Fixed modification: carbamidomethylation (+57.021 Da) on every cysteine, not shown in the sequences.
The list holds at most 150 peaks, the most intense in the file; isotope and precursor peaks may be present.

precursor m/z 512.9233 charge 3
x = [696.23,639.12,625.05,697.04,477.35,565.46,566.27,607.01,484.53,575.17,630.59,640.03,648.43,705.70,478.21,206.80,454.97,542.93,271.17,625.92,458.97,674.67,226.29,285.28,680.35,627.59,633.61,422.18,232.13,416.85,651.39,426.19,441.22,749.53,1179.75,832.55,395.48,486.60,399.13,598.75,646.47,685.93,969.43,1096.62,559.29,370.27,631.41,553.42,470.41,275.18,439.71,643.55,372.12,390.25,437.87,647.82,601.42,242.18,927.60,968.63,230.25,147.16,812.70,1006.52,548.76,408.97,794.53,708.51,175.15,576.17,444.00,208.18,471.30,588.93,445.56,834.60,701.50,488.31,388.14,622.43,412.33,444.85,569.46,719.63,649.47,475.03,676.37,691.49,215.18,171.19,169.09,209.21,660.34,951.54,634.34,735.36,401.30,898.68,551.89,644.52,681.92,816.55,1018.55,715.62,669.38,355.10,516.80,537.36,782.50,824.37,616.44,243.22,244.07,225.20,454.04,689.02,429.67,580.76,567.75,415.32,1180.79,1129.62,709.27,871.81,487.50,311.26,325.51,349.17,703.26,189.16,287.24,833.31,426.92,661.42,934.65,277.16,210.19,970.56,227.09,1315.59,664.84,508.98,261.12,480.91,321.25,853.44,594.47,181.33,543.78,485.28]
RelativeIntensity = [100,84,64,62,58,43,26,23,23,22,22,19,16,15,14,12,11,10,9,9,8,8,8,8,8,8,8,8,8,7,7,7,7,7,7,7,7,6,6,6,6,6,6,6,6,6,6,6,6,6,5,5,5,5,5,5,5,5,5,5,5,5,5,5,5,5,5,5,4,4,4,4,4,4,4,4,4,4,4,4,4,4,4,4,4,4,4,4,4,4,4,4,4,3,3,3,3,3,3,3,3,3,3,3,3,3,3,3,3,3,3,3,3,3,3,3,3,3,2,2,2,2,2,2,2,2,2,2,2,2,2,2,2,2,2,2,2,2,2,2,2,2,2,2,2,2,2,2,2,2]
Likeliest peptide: [Formyl]-RRVEPYGENFNK (confidence 75%); else another sequence or form (confidence 25%)
Peak identities: y1 (147.16), b4^2 (285.28), y8^2 (484.53), b9^2 (565.46), b4 (569.46), b10^2 (639.12), b5-18 (648.43), b5-18 M+1 (649.47), y5 (651.39), b11^2 (696.23), b9 (1129.62)

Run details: The sample was prepared from Homo sapiens. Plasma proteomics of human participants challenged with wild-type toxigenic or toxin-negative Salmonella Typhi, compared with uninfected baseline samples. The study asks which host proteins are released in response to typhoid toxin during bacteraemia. Recorded for this sample: material: blood plasma, immunodepleted of 14 abundant proteins. Digestion of the proteins employed trypsin. These are CID spectra acquired on LTQ Orbitrap Elite. Fragment m/z values are accurate only to about 0.5.